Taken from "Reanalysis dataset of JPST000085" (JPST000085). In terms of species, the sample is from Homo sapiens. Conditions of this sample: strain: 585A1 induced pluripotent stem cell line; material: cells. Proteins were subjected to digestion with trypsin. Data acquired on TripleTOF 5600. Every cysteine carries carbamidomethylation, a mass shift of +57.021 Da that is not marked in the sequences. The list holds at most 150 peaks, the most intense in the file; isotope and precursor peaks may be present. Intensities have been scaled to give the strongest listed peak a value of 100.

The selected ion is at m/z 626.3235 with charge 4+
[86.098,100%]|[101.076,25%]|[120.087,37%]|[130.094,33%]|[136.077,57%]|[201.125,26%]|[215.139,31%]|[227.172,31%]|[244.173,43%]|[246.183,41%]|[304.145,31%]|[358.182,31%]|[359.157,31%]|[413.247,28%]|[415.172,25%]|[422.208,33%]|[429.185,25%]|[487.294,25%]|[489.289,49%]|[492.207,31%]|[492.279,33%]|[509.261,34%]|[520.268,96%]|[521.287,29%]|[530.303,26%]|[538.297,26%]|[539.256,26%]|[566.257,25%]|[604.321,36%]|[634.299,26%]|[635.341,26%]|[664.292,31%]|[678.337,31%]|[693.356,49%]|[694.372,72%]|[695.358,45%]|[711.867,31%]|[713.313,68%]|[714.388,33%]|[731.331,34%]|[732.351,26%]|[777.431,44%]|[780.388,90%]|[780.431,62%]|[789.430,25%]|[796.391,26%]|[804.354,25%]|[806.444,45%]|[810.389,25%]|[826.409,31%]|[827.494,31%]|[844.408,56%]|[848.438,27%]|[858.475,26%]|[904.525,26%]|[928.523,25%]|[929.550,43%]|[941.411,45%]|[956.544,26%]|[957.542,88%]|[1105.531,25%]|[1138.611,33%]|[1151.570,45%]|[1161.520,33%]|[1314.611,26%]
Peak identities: y2 (246.183), y8 (904.525), y9++ (521.287), y10 (1138.611), y15++ (780.388), b8 (731.331), b9 (844.408), y11-H2O++ (604.321), b5-H2O (422.208), b8-H2O (713.313), b9-H2O (826.409), immonium L/I (86.098), immonium Y (136.077)
Proposed sequence: GPDGLGFSIVGGYGSPHGDLPIYVK [high]
Calculated monoisotopic mass: 2501.2591 Da | Precursor error: +2.3 ppm | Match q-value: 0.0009 | Protein: Multiple PDZ domain protein (MPDZ, O75970) | Location: 1993-2017 | Protein's organism: Homo sapiens | Observed mass: 2501.265 Da